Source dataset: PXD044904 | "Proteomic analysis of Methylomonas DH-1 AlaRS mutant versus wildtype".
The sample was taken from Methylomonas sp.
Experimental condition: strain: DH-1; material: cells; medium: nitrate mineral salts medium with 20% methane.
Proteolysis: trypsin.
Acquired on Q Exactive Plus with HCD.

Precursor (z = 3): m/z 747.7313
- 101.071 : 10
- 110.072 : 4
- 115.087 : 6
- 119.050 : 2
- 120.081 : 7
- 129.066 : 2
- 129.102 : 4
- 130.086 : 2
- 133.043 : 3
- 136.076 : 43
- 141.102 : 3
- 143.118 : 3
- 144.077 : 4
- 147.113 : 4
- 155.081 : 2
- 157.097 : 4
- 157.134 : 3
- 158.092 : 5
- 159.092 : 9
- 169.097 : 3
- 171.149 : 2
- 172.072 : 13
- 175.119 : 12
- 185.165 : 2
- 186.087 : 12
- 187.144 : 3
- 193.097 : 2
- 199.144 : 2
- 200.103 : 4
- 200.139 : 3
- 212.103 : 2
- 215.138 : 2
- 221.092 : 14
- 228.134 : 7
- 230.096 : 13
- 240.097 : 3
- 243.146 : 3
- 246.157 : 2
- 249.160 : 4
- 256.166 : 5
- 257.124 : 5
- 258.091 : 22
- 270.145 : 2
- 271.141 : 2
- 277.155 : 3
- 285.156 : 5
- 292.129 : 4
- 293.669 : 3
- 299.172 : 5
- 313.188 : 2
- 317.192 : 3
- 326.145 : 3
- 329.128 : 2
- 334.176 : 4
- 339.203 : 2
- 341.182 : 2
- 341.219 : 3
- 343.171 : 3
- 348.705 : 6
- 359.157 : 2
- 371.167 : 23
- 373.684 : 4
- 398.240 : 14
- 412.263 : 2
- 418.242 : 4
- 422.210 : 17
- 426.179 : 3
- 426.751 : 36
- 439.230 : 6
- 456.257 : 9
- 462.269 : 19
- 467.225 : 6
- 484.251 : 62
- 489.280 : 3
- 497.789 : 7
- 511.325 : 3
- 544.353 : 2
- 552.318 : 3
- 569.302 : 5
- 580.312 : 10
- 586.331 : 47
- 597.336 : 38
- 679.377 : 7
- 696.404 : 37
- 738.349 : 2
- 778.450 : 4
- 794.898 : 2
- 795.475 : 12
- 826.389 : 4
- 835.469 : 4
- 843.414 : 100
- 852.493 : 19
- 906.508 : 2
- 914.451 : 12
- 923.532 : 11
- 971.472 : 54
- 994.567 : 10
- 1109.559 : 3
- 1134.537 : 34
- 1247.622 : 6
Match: [+57.0215]-AGANIIVVGAAIYGAPC[+57.0215]PATAAR
ID confidence: moderate, 75%
Lower-ranked matches: none close
Matched peaks: 843.41 = y8, 484.25 = b5, 971.47 = y10, 586.33 = y6, 136.08 = immonium Y, 597.34 = b6, 696.40 = b7, 1134.54 = y11, 371.17 = b4, 258.09 = internal PC[+57.0215], 852.49 = b9, 422.21 = y8^2, 221.09 = internal YG, 230.10 = internal PC[+57.0215]-CO, 795.48 = b8, 175.12 = y1, 914.45 = y9, 186.09 = b2, 923.53 = b10, 101.07 = a1, 994.57 = b11, 580.31 = b6-NH3, 456.26 = a5, 679.38 = b7-NH3, 228.13 = internal NI, 1247.62 = y12, 467.23 = b5-NH3, 299.17 = internal ANI, 285.16 = y6-NH3^2, 257.12 = b3, 569.30 = y6-NH3, 256.17 = internal VVG, 158.09 = a2, 334.18 = internal IYG, 826.39 = y8-NH3, 129.10 = internal VG-CO, 200.10 = internal GAA, 292.13 = internal YGA, 157.10 = internal VG, 778.45 = b8-NH3, 373.68 = y7^2, 418.24 = y4, 249.16 = internal IY-CO, 835.47 = b9-NH3, 169.10 = internal AP, 426.18 = internal APC[+57.0215]P, 317.19 = y3, 141.10 = internal AP-CO, 200.14 = internal NI-CO, 489.28 = y5, 343.17 = a4, 133.04 = immonium C(cam), 277.16 = internal IY, 341.22 = internal NII, 293.67 = y6^2, 906.51 = b10-NH3, 329.13 = internal APC[+57.0215], 129.07 = b1, 313.19 = internal GAAI, 193.10 = internal YG-CO, 171.15 = internal VV-CO, 199.14 = internal VV, 246.16 = y2, 270.15 = internal PAT, 341.18 = internal PATA